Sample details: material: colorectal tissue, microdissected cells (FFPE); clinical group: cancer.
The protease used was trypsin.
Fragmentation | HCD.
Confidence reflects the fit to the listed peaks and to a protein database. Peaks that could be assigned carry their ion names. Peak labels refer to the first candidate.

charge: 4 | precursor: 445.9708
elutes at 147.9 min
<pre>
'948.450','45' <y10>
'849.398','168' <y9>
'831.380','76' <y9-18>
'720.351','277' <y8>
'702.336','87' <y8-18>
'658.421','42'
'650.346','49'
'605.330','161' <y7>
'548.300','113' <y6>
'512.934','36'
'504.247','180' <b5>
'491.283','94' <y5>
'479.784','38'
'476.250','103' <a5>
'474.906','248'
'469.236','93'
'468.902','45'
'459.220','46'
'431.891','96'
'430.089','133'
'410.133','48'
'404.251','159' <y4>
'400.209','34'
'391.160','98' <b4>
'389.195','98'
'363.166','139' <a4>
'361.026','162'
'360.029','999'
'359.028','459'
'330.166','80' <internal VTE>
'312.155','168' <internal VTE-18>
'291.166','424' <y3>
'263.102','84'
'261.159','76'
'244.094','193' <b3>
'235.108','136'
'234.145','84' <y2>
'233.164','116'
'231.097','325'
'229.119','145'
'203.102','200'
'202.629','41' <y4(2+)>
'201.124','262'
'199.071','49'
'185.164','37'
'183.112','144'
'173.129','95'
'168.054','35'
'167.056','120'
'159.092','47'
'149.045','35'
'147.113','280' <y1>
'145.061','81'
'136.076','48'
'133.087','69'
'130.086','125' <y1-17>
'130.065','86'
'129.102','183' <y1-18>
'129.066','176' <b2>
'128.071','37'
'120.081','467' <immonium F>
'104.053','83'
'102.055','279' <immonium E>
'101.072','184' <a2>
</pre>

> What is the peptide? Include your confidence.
{"GADFLVTEVEN(deam)GGSLGSK": "confident"}

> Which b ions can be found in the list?
b2, b3, b4 and b5.

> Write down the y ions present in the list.
y1, y2, y3, y4, y5, y6, y7, y8, y9 and y10.

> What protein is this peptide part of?
Pyruvate kinase PKM (PKM, P14618), residues 189 to 206.

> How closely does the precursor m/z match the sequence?
The calculated m/z is 445.9704, so the error is +0.8 ppm.